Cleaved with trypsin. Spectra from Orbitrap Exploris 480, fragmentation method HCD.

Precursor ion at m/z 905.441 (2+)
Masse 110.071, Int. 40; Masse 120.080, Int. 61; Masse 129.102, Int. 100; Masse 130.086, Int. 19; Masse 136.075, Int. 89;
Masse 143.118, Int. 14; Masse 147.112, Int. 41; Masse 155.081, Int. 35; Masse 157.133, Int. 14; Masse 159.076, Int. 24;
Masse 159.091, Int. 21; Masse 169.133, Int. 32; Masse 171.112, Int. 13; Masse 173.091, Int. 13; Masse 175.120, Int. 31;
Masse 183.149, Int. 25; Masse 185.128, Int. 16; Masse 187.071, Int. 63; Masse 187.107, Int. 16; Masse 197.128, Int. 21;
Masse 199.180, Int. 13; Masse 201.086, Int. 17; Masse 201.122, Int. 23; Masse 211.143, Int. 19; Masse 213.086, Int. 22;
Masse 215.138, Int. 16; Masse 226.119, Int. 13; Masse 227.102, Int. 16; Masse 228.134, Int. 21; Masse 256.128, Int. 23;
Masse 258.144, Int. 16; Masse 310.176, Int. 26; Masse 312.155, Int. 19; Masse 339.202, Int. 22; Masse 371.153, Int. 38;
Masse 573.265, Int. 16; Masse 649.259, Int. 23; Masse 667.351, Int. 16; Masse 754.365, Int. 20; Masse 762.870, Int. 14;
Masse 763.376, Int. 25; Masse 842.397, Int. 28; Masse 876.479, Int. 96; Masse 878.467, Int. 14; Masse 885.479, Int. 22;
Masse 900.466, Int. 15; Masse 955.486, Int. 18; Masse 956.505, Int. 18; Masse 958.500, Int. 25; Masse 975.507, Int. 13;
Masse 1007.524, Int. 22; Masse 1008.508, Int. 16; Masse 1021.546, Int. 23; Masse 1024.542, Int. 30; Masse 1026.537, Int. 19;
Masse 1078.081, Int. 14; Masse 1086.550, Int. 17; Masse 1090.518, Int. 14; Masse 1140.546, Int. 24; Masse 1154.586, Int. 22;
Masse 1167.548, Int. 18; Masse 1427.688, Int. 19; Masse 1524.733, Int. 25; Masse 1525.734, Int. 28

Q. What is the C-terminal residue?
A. Lysine [K].

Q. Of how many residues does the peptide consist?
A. Length: 16 residues.

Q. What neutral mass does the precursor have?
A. Taking the proton mass 1.00728 off the m/z and then multiplying by 2 gives 1808.867 Da.

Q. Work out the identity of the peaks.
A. 147.112 y1; 310.176 y2; 876.479 y7; 1007.524 y8; 1154.586 y9; 1427.688 y12; 1524.733 y13; 762.870 y13²⁺; 187.071 b2; 129.102 y1-H2O; 130.086 y1-NH3; 159.076 a2; 258.144 a3; 256.128 internal PGT; 339.202 internal PLQ; 371.153 internal PGTD; 649.259 internal PGTDFM; 120.080 F immonium; 136.075 Y immonium; 763.376 y13²⁺+i; 1525.734 y13+i

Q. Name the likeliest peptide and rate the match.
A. DAVPGTDFMPLQVEYK
Probability correct: 99%

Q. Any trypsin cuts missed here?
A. It has none.

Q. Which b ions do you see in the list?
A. b2.

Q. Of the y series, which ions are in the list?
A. y1, y2, y7, y8, y9, y12 and y13.

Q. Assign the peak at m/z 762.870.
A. The signal at m/z 762.870 corresponds to y13²⁺, namely the last 13 residues (PGTDFMPLQVEYK), charge 2+.